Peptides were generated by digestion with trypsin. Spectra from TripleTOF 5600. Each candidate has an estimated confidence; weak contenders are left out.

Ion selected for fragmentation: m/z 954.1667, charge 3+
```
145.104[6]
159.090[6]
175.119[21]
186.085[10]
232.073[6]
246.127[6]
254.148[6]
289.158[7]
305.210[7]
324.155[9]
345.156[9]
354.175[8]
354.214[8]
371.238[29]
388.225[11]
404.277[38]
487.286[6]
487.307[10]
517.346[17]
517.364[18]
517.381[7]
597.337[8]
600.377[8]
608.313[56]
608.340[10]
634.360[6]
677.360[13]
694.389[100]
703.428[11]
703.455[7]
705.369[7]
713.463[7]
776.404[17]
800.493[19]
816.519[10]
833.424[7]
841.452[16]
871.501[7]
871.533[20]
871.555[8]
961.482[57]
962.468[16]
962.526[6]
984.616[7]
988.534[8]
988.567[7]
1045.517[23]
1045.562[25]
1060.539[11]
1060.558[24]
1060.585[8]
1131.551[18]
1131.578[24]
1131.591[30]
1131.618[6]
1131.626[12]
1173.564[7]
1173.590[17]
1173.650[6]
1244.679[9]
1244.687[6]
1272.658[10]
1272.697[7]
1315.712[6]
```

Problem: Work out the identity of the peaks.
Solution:
175.119	y(1)+ +R
371.238	y(3)+ +PV
597.337	y(5)+ +PE
694.389	y(6)+ +P
841.452	y(7)+ +F
988.534	y(8)+ +F
1045.562	y(9)+ +G
1173.590	y(10)+ +Q
1272.658	y(11)+ +V
608.313	b(3)+ +(itraq8)-TSD
705.369	b(4)+ +P
776.404	b(5)+ +A
833.424	b(6)+ +G
961.482	b(7)+ +Q
1060.558	b(8)+ +V
1131.591	b(9)+ +A
1244.679	b(10)+ +I
1315.712	b(11)+ +A
354.214	y(3)-NH3+
677.360	y(6)-NH3+
186.085	int(GQ)
232.073	int(AC(cam))
324.155	int(PPE)
345.156	int(IAC(cam))
354.175	int(PAGQ)
305.210	cleaved tag

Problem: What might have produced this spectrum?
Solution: (itraq8)-TSDPAGQVAIAC(cam)LVQGFFPPEPVR, firm

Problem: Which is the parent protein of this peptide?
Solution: IgA constant region (A0A291NGR8), residues 56 to 79; number of other genes with the same peptide: 9.

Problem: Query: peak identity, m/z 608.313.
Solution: At m/z 608.313: b(3)+, corresponding to the first 3 residues (TSD), charge 1+.

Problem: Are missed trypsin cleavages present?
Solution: No missed cleavages.

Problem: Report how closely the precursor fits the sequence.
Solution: We calculate m/z 954.1705, so the error is -4.0 ppm.